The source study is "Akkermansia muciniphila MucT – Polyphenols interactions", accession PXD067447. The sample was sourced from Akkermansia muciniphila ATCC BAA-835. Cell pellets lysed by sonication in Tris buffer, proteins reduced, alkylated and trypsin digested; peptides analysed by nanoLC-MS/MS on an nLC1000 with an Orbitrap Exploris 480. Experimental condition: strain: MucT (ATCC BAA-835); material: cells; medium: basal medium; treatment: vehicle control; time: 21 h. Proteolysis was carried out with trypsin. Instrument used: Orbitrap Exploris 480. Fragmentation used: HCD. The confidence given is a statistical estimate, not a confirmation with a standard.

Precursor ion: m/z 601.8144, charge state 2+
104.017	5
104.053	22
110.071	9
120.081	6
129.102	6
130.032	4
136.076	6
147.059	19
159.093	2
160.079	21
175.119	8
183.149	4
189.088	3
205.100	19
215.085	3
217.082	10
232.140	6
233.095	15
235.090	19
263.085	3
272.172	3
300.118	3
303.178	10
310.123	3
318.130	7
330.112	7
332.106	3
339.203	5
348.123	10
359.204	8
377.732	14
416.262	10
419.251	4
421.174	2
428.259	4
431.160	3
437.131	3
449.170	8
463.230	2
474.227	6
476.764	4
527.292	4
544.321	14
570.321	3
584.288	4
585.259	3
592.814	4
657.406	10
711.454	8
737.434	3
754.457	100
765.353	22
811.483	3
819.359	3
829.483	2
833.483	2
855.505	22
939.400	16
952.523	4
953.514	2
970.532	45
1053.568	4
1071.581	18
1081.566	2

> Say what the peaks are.
* 104.05 = M immonium
* 175.12 = y1
* 189.09 = internal TD-CO
* 205.10 = a2
* 215.09 = b2-H2O
* 217.08 = internal TD
* 232.14 = y2
* 233.10 = b2
* 300.12 = internal TDT-H2O
* 303.18 = y3
* 318.13 = internal TDT
* 330.11 = b3-H2O
* 339.20 = internal PLQ
* 348.12 = b3
* 377.73 = y7++
* 416.26 = y4
* 419.25 = y8-H2O++
* 421.17 = a4
* 428.26 = y8++
* 431.16 = b4-H2O
* 449.17 = b4
* 476.76 = y9-H2O++
* 527.29 = y5-NH3
* 544.32 = y5
* 592.81 = precursor-H2O++
* 657.41 = y6
* 737.43 = y7-NH3
* 754.46 = y7
* 855.51 = y8
* 952.52 = y9-H2O
* 953.51 = y9-NH3
* 970.53 = y9
* 1053.57 = y10-H2O
* 1071.58 = y10

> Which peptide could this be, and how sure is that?
MTDTPLQIAGR
Assignment confidence: 99%

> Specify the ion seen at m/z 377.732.
At m/z 377.732: y7++, corresponding to the last 7 residues (PLQIAGR), charge 2+.

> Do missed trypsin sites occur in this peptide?
None.

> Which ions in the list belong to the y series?
y1, y2, y3, y4, y5, y6, y7, y8, y9 and y10.

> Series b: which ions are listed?
b2, b3 and b4.